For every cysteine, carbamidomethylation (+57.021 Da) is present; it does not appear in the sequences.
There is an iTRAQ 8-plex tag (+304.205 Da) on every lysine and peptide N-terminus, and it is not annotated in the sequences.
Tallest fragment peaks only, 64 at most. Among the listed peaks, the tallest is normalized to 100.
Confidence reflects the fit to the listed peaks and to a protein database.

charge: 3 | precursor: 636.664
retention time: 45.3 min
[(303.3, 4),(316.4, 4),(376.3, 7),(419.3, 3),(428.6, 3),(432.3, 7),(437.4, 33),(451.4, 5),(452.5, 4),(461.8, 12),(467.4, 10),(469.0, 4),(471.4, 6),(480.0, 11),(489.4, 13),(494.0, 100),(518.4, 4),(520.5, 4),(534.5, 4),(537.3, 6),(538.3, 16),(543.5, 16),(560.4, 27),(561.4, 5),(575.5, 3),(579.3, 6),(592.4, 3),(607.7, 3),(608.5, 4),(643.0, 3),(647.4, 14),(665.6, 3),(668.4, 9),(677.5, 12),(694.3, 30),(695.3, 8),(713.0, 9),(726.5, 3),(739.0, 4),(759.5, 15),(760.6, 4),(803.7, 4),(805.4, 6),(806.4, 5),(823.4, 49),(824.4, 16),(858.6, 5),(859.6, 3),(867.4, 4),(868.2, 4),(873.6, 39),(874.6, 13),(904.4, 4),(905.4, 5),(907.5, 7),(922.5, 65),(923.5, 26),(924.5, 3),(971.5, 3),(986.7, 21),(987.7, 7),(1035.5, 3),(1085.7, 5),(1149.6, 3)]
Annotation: 494.0 b(7)²⁺, 922.5 y(7), 823.4 y(6), 873.6 b(6), 437.4 b(6)²⁺, 694.3 y(5), 560.4 b(3), 923.5 y(7) isotope, 986.7 b(7), 543.5 b(8)²⁺, 824.4 y(6) isotope, 759.5 b(5), 489.4 b(2), 874.6 b(6) isotope, 461.8 y(7)²⁺, 695.3 y(5) isotope, 987.7 b(7) isotope, 376.3 b(1), 432.3 y(3), 471.4 b(2)-H2O, 579.3 y(4), 805.4 y(6)-H2O, 1085.7 b(8), 905.4 y(7)-NH3, 303.3 y(2), 760.6 b(5) isotope, 904.4 y(7)-H2O, 739.0 b(11)²⁺, 518.4 y(8)²⁺, 575.5 y(9)²⁺, 665.6 b(10)²⁺, 1035.5 y(8), 1149.6 y(9)
Candidate sequences:
1) ALAAQNIVEDM(+15.99)EQR (confidence 99%)
Modifications: oxidation on M11
Calculated monoisotopic mass: 1906.9725 Da
Share of listed intensity explained: 76%
Bonds covered: 11 of 13
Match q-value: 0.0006
Protein match: UDP-N-acetylglucosamine pyrophosphorylase 1 (Uap1, D3ZF39)

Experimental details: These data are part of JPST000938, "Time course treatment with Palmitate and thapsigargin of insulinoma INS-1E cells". The material is from Rattus rattus. Sample details: material: INS-1E insulinoma cells; strain: INS-1E. Proteins were digested with trypsin. The peptide ions were fragmented by CID; the mass spectrometer was LTQ Orbitrap Velos. Fragments were measured at unit resolution, so match them within 0.5 m/z.